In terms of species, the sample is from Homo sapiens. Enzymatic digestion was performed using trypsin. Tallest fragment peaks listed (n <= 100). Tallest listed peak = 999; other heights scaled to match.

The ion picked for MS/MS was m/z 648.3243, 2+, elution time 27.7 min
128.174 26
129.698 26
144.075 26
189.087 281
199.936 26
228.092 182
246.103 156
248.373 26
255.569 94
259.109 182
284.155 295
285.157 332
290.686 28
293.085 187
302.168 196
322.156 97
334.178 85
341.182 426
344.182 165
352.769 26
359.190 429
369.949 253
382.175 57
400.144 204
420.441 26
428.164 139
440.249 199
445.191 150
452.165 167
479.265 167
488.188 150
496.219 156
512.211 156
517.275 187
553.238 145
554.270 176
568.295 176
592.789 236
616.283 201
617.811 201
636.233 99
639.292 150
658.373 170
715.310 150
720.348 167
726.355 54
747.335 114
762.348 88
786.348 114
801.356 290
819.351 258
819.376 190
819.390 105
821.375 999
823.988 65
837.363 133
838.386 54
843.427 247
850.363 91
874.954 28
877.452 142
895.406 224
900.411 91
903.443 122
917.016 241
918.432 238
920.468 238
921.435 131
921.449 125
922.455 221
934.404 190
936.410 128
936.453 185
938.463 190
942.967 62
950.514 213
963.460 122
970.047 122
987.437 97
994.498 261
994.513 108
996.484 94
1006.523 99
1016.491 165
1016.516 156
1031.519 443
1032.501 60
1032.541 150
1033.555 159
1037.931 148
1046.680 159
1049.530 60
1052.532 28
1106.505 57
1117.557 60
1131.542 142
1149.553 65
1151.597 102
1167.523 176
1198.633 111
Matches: no peptide assigned
Observed mass: 1294.634 Da